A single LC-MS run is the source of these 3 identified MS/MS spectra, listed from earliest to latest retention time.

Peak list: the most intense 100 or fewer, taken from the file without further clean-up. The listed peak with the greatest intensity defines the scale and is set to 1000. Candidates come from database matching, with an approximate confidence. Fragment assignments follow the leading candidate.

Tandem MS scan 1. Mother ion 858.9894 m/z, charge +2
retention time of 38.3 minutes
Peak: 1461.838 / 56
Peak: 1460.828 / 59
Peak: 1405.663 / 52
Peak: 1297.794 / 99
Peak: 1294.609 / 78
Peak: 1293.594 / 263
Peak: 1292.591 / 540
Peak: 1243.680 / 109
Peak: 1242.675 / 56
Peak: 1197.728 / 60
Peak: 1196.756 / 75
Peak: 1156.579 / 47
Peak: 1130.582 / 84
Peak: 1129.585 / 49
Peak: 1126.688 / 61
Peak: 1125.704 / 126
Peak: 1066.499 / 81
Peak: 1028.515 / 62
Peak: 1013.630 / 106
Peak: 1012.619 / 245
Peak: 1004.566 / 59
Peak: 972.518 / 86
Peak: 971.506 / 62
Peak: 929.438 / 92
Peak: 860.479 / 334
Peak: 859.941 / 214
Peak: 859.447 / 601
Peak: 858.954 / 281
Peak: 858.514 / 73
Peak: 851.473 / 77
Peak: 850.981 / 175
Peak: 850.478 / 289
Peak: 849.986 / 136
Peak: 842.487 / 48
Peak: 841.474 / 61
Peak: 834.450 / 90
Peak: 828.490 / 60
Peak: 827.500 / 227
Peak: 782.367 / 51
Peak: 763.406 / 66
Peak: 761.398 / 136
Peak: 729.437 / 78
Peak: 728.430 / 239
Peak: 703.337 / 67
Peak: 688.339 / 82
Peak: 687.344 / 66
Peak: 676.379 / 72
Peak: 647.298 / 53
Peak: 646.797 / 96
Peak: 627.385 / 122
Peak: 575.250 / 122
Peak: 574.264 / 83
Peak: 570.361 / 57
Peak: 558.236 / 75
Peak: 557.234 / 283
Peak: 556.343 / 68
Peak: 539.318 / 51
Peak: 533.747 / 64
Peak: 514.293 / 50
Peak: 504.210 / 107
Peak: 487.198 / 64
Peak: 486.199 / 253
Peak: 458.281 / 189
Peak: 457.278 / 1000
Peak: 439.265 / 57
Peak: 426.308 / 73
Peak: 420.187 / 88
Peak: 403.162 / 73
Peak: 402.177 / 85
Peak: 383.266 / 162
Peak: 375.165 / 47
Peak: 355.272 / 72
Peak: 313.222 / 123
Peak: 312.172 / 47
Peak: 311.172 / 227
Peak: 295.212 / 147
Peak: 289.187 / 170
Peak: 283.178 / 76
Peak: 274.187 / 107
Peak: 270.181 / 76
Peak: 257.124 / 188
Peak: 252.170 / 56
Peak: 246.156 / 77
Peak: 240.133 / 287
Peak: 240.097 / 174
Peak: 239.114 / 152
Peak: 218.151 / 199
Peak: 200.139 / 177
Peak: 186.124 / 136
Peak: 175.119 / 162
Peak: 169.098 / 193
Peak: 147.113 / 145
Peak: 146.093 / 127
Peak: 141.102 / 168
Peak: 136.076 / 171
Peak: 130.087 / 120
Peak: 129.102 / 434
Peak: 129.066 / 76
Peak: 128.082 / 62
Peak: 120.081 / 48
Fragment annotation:
| m/z | ion |
|---|---|
| 147.113 | y1 +K |
| 218.151 | y2 +A |
| 289.187 | y3 +A |
| 457.278 | y5 +PA |
| 570.361 | y6 +I |
| 627.385 | y7 +G |
| 728.430 | y8 +T |
| 827.500 | y9 +V |
| 1012.619 | y10 +K[Carbamidomethyl] |
| 1125.704 | y11 +I |
| 1297.794 | y13 +TA |
| 1460.828 | y14 +Y |
| 257.124 | b2 +QQ |
| 420.187 | b3 +Y |
| 129.102 | y1-H2O |
| 130.087 | y1-NH3 |
| 200.139 | y2-H2O |
| 239.114 | b2-H2O |
| 240.097 | b2-NH3 |
| 402.177 | b3-H2O |
| 403.162 | b3-NH3 |
| 504.210 | b4-NH3 |
| 574.264 | b5-H2O |
| 575.250 | b5-NH3 |
| 687.344 | b6-H2O |
| 688.339 | b6-NH3 |
| 972.518 | b8-NH3 |
| 1129.585 | b10-H2O |
| 1130.582 | b10-NH3 |
| 1242.675 | b11-H2O |
| 1243.680 | b11-NH3 |
| 849.986 | prec-H2O 2+ |
| 850.478 | prec-NH3 2+ |
| 141.102 | internal PA-CO |
| 169.098 | internal PA |
| 240.133 | internal PAA |
| 311.172 | internal PAAA |
| 136.076 | immonium Y |
| 312.172 | internal PAAA isotope |
| 458.281 | y5 isotope |
| 729.437 | y8 isotope |
| 850.981 | prec-NH3 2+ isotope |
| 1013.630 | y10 isotope |
| 1461.838 | y14 isotope |
Assignment: QQYTAIK[Carbamidomethyl]VTGIPAAAK [fairly high, 90%]
Molecular formula: C77H129N21O23
Theoretical neutral mass: 1715.9570 Da
Precursor neutral mass: 1715.964 Da

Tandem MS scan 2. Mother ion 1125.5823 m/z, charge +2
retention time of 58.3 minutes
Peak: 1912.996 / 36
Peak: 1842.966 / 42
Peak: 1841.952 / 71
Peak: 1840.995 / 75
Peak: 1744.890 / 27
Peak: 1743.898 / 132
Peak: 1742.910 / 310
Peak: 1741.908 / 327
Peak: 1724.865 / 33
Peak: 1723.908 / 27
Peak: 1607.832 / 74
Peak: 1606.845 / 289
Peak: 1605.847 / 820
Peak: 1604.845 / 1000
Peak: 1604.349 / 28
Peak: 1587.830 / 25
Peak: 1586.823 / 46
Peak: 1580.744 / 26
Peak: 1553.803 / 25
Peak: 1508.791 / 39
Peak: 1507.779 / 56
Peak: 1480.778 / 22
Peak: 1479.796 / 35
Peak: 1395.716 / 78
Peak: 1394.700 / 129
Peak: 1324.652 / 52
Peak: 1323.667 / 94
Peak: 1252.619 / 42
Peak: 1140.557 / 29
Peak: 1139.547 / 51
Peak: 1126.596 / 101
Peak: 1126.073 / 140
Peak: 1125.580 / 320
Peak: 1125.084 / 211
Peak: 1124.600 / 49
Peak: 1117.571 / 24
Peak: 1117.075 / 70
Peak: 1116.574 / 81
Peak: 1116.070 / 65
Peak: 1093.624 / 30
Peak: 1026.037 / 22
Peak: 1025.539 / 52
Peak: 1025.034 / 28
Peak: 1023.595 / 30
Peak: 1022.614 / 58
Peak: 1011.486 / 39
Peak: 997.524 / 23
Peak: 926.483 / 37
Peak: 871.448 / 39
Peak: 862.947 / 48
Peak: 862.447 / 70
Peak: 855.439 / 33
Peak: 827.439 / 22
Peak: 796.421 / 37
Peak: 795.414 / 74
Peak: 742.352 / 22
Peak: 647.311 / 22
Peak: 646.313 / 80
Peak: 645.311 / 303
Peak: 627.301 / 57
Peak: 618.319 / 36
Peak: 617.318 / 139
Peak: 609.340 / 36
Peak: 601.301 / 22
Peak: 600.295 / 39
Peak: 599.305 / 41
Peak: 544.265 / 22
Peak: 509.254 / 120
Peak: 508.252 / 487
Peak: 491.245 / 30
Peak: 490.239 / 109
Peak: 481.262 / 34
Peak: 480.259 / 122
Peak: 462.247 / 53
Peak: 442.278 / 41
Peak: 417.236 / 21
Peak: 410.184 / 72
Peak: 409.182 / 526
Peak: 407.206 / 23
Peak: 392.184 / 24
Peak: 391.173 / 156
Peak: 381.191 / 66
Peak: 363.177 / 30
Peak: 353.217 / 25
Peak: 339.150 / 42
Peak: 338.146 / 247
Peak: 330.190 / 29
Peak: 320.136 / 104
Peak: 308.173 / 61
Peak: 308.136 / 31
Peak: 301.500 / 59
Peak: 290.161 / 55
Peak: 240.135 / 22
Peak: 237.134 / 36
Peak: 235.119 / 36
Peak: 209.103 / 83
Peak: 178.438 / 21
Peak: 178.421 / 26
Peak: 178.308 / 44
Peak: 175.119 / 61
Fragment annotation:
| m/z | ion |
|---|---|
| 175.119 | y1 +R |
| 609.340 | y5 |
| 795.414 | y6 +W |
| 1011.486 | y8 +SE |
| 1139.547 | y9 +Q |
| 1252.619 | y10 +L |
| 1323.667 | y11 +A |
| 1394.700 | y12 +A |
| 1507.779 | y13 +I |
| 1604.845 | y14 +P |
| 1741.908 | y15 +H |
| 871.448 | y15 2+ |
| 1025.034 | y18 2+ +HAV |
| 338.146 | b3 +EAH |
| 409.182 | b4 +A |
| 508.252 | b5 +V |
| 645.311 | b6 +H |
| 742.352 | b7 +P |
| 855.439 | b8 +I |
| 926.483 | b9 +A |
| 997.524 | b10 +A |
| 1586.823 | y14-H2O |
| 1723.908 | y15-H2O |
| 1724.865 | y15-NH3 |
| 862.447 | y15-H2O 2+ |
| 320.136 | b3-H2O |
| 391.173 | b4-H2O |
| 490.239 | b5-H2O |
| 627.301 | b6-H2O |
| 381.191 | a4 |
| 480.259 | a5 |
| 617.318 | a6 |
| 1116.070 | prec-H2O 2+ |
| 209.103 | internal AH |
| 235.119 | internal HP |
| 237.134 | internal VH |
| 308.173 | internal HAV |
| 353.217 | internal PIAA |
| 339.150 | b3 isotope |
| 410.184 | b4 isotope |
| 481.262 | a5 isotope |
| 491.245 | b5-H2O isotope |
| 509.254 | b5 isotope |
| 618.319 | a6 isotope |
| 646.313 | b6 isotope |
| 647.311 | b6 2nd isotope |
| 796.421 | y6 isotope |
| 862.947 | y15-H2O 2+ isotope |
| 1025.539 | y18 2+ isotope |
| 1026.037 | y18 2+ 2nd isotope |
| 1116.574 | prec-H2O 2+ isotope |
| 1117.075 | prec-H2O 2+ 2nd isotope |
| 1117.571 | prec-H2O 2+ 3rd isotope |
| 1140.557 | y9 isotope |
| 1508.791 | y13 isotope |
| 1587.830 | y14-H2O isotope |
| 1605.847 | y14 isotope |
| 1606.845 | y14 2nd isotope |
| 1742.910 | y15 isotope |
Assignment: EAHAVHPIAALQSEWSLFSR picked at isotope +1 [high, 99%]
Molecular formula: C102H153N29O29
Theoretical neutral mass: 2248.1389 Da
Organism: Streptomyces peucetius
Precursor neutral mass: 2249.150 Da (M+1 peak)

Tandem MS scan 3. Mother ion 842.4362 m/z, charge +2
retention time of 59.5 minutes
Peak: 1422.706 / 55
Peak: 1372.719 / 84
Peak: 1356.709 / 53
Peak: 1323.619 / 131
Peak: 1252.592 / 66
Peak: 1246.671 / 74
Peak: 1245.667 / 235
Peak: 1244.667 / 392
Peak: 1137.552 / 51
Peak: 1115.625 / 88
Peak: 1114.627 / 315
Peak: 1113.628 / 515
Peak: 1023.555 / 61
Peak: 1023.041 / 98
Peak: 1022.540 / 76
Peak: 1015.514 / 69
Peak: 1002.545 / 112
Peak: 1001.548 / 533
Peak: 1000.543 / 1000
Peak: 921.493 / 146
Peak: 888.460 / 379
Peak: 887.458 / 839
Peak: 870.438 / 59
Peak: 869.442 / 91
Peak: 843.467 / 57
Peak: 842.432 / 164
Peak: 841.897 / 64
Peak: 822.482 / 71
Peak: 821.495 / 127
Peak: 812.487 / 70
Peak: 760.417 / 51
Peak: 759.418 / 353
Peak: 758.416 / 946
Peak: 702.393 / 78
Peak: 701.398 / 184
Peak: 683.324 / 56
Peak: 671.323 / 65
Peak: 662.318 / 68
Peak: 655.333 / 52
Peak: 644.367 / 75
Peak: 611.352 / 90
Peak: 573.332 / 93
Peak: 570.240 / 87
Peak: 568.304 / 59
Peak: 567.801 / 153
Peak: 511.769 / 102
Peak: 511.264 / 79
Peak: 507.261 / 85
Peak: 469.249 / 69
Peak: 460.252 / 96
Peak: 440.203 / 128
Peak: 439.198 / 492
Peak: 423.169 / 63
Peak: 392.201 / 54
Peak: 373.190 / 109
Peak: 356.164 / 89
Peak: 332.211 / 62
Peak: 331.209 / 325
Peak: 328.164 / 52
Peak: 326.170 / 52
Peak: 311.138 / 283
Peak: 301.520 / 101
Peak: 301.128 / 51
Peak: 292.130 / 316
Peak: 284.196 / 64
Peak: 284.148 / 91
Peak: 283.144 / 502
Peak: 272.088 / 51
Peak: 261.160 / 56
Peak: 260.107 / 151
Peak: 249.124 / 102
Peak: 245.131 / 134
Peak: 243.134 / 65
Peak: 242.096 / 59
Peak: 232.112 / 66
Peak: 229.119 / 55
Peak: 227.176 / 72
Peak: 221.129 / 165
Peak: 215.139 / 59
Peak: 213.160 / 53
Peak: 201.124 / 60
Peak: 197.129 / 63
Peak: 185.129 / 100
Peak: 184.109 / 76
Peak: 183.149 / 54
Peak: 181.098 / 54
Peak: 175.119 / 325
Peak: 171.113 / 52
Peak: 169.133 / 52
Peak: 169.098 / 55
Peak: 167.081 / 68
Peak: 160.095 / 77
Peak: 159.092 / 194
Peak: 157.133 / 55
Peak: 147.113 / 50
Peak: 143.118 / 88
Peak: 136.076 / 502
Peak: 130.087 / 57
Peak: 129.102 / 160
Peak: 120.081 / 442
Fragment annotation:
| m/z | ion |
|---|---|
| 175.119 | y1 +R |
| 331.209 | y3 +GV |
| 460.252 | y4 +E |
| 573.332 | y5 +L |
| 644.367 | y6 +A |
| 701.398 | y7 +G |
| 758.416 | y8 +G |
| 887.458 | y9 +E |
| 1000.543 | y10 +L |
| 1113.628 | y11 +L |
| 1244.667 | y12 +M |
| 1372.719 | y13 +Q |
| 311.138 | b2 +FY |
| 439.198 | b3 +Q |
| 570.240 | b4 +M |
| 683.324 | b5 +L |
| 869.442 | y9-H2O |
| 283.144 | a2 |
| 655.333 | a5 |
| 157.133 | internal AL-CO |
| 185.129 | internal AL |
| 215.139 | internal LE-CO |
| 227.176 | internal LL |
| 232.112 | internal QM-CO |
| 243.134 | internal LE |
| 245.131 | internal ML |
| 260.107 | internal QM |
| 292.130 | internal YQ |
| 373.190 | internal QML |
| 423.169 | internal YQM |
| 120.081 | immonium F |
| 136.076 | immonium Y |
| 284.148 | a2 isotope |
| 332.211 | y3 isotope |
| 440.203 | b3 isotope |
| 759.418 | y8 isotope |
| 760.417 | y8 2nd isotope |
| 870.438 | y9-H2O isotope |
| 888.460 | y9 isotope |
| 1001.548 | y10 isotope |
| 1002.545 | y10 2nd isotope |
| 1114.627 | y11 isotope |
| 1115.625 | y11 2nd isotope |
| 1245.667 | y12 isotope |
| 1246.671 | y12 2nd isotope |
Assignment: FYQMLLEGGALEGVR picked at isotope +1 [high, 99%]
Molecular formula: C76H119N19O22S
Theoretical neutral mass: 1681.8498 Da
Precursor neutral mass: 1682.858 Da (M+1 peak)

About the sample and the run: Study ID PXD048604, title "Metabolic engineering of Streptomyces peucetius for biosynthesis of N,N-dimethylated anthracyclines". The sample was obtained from Streptomyces peucetius subsp. caesius. Protease: trypsin. Which instrument and fragmentation? Q Exactive HF and HCD.